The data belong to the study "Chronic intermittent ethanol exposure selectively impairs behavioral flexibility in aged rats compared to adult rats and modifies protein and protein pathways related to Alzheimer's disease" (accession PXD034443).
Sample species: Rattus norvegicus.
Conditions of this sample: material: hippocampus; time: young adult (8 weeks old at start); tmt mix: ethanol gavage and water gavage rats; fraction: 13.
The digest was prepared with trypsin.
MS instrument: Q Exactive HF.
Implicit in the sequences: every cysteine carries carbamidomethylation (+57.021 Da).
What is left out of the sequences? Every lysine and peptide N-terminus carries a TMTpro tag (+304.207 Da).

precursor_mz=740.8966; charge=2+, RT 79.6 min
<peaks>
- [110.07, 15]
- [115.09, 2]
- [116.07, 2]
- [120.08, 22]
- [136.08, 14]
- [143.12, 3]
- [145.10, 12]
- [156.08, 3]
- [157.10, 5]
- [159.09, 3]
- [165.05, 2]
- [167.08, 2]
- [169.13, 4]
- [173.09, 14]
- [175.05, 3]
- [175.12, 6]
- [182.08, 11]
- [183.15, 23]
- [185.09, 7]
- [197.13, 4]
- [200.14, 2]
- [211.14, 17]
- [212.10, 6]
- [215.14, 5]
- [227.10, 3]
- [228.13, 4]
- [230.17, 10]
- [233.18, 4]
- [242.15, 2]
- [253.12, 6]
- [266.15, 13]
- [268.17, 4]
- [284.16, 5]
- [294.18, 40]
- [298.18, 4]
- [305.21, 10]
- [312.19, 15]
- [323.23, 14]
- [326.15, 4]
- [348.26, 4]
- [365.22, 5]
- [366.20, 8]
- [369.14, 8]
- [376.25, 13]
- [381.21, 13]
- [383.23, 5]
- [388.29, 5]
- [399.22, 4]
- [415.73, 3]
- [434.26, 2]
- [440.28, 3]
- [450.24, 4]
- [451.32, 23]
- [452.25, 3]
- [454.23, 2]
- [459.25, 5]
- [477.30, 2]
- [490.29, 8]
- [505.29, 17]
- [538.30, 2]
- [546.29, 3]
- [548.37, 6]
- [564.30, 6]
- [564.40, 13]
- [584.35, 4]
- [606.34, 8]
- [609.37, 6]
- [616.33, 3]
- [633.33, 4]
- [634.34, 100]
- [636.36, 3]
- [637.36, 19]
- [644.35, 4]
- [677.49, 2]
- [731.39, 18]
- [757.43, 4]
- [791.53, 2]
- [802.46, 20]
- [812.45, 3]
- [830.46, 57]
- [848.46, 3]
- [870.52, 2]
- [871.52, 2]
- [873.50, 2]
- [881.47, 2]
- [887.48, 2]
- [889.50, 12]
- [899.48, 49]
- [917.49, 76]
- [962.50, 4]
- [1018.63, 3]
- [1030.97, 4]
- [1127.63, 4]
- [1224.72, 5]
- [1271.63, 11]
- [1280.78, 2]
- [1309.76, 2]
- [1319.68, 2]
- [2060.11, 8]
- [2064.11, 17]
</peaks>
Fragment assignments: [(182.08, "y1"), (253.12, "y2"), (564.30, "y5"), (376.25, "b1"), (505.29, "b2"), (634.34, "b3"), (731.39, "b4"), (830.46, "b5"), (917.49, "b6"), (1127.63, "b8"), (546.29, "y5-H2O"), (616.33, "b3-H2O"), (812.45, "b5-H2O"), (899.48, "b6-H2O"), (348.26, "a1"), (477.30, "a2"), (606.34, "a3"), (802.46, "a5"), (889.50, "a6"), (145.10, "internal TA-CO"), (157.10, "internal SP-CO"), (167.08, "internal SP-H2O"), (169.13, "internal PV-CO"), (173.09, "internal TA"), (183.15, "internal PL-CO"), (185.09, "internal SP"), (197.13, "internal PV"), (211.14, "internal PL"), (215.14, "internal LT"), (227.10, "internal EP"), (266.15, "internal PVS-H2O"), (284.16, "internal PVS"), (294.18, "internal PLT-H2O"), (298.18, "internal SPL"), (312.19, "internal PLT"), (381.21, "internal PVSP"), (383.23, "internal PLTA"), (399.22, "internal SPLT"), (136.08, "immonium Y"), (305.21, "whole tag")]
First choice: AEEPVSPLTAY (confident, 99%)
PTMs: only the fixed ones; Molecular formula: C61[13C]7H106N12[15N]2O22; Precursor error: +0.3 ppm; Matched intensity: 66%; Taxon: Rattus norvegicus; Neutral mass: 1479.779 Da; Termini: one end was not made by the enzyme; Order taken from the database: P7-L8